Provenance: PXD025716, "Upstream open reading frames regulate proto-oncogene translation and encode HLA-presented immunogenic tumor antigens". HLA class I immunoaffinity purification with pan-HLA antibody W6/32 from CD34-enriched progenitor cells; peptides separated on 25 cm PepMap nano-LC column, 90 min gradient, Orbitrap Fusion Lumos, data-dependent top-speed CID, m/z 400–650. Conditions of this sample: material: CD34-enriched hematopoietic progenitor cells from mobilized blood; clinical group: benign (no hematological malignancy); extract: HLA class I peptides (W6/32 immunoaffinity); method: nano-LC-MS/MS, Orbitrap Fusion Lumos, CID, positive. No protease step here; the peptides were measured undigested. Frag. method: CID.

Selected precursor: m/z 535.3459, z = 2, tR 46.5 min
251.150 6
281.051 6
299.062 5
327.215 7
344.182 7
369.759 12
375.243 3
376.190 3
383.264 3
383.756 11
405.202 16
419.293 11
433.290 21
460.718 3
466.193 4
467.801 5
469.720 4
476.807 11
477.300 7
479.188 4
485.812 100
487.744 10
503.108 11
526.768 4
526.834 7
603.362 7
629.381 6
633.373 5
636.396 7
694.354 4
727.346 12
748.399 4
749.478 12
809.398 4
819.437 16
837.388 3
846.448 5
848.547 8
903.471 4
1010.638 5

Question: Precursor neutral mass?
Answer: 1068.677 Da, i.e. (m/z − 1.00728) × 2.

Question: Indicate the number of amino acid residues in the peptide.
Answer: The peptide is 9 residues long.

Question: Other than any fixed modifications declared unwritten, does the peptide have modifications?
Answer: Nope.

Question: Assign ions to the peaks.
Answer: 327.215 = b5++, 383.756 = b6++ +I, 433.290 = b7++ +V, 476.807 = b8++ +S, 636.396 = b5-NH3, 749.478 = b6-NH3, 375.243 = b6-NH3++, 848.547 = b7-NH3, 467.801 = b8-H2O++, 526.834 = precursor-NH3++

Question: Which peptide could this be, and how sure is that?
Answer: RRLLNIVSV
Probability: 99%
Not ruled out: -
Probable co-eluting peptide: ARYLVNEGF, charge 2, m/z 534.78; its peaks: 466.193 = y4, 603.362 = b5, 846.448 = b7, 903.471 = b8